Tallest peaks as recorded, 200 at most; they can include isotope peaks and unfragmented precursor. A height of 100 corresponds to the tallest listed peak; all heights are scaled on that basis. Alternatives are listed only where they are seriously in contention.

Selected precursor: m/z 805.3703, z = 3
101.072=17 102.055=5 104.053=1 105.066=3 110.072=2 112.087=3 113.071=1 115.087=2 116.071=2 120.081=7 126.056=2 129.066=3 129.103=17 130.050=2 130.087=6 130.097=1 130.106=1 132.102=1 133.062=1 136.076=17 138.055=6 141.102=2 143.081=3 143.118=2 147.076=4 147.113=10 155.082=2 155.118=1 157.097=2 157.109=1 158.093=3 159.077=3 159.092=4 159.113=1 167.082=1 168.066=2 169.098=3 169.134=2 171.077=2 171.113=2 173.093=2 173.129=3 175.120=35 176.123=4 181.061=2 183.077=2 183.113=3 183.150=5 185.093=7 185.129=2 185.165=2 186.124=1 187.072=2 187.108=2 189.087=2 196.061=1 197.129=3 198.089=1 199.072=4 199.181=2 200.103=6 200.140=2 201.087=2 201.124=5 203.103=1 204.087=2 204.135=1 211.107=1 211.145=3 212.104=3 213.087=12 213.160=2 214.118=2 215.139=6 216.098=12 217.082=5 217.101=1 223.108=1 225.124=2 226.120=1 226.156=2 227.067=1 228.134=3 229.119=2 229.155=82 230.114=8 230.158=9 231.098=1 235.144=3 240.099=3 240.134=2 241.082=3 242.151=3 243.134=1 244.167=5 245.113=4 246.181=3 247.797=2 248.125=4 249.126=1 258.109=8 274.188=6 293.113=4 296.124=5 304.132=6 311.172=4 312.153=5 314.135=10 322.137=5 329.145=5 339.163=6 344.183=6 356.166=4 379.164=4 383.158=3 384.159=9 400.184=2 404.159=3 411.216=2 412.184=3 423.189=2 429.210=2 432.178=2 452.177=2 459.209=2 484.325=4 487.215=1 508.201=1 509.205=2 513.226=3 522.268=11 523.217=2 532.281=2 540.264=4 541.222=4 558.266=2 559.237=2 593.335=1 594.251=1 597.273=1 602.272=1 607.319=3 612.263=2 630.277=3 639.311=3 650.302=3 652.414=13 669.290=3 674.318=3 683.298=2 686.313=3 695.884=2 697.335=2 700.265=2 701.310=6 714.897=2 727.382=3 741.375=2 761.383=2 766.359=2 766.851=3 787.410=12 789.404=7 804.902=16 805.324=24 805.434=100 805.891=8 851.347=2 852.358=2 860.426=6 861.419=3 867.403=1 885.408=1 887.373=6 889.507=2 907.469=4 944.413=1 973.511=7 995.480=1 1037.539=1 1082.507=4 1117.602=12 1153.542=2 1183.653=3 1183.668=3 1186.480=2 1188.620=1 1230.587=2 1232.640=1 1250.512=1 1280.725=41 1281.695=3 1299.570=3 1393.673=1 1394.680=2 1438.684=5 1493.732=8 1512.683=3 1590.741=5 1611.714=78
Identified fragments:
mz,ion
132.102,y1+
229.155,y2+
344.183,y3+
200.103,b2+
429.210,b5+
686.313,b7+
885.408,b9+
1299.570,b13+
211.145,y2-H2O+
183.077,b2-NH3+
412.184,b5-NH3+
669.290,b7-NH3+
867.403,b9-H2O+
101.072,a1+
102.055,E immonium
230.158,y2+ isotope
Suggested sequence: QASAAQEAQEDGLPDTSSAAAADPL (prob. 60%)
Measured neutral mass: 2413.089 Da

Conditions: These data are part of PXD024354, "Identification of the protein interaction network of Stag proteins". The sample was prepared from Homo sapiens. The study maps chromatin-bound STAG1 (SA1) interaction partners in HCT116 cells with and without acute auxin-induced RAD21 (cohesin) degradation. SA1 immunoprecipitations from untreated, auxin-treated, control siRNA and SA1 siRNA cells, plus IgG mock pulldowns, were compared by label-free quantification in three biological replicates. Conditions of this sample: strain: HCT116 RAD21-mAID-mClover OsTIR1; material: chromatin-bound protein immunoprecipitate. The proteins had been digested by trypsin. Data were collected on Q Exactive. Peaks come from MaxQuant's processed lists, in which most multiply charged fragments are given as 1+.